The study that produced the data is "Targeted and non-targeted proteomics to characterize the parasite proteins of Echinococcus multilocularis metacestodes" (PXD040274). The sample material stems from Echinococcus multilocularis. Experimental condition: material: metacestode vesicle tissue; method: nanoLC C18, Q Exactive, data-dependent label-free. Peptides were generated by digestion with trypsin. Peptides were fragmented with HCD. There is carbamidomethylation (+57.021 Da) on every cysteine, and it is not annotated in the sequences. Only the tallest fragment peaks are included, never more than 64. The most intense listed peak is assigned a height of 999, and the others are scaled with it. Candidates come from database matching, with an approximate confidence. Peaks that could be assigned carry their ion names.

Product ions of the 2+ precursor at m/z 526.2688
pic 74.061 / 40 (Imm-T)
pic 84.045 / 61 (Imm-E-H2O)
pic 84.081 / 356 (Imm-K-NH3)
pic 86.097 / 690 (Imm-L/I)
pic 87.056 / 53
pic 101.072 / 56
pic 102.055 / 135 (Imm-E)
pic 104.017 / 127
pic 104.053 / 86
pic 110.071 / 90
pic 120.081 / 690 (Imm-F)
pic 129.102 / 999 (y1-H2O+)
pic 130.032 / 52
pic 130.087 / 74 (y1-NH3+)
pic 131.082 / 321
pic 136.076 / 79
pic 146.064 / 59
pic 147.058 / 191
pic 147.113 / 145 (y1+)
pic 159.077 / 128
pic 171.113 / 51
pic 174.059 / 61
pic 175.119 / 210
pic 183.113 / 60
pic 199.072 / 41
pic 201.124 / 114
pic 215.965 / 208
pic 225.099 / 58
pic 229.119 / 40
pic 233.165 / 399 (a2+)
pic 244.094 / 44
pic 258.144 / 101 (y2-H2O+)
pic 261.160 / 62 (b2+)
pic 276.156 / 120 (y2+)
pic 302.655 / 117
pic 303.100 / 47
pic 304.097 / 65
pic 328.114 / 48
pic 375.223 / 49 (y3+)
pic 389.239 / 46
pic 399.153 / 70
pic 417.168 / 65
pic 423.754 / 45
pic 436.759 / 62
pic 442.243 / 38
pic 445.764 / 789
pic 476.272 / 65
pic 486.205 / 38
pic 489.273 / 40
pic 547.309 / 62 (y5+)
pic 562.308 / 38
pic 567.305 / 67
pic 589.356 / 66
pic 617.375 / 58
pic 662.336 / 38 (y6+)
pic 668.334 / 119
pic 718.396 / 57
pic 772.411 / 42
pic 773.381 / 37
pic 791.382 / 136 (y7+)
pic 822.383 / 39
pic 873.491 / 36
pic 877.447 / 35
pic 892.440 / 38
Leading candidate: FIEDTAVEK - 0.98
Modified residues: none; Molecular formula: C47H74N10O17; Precursor mass error: -0.3 ppm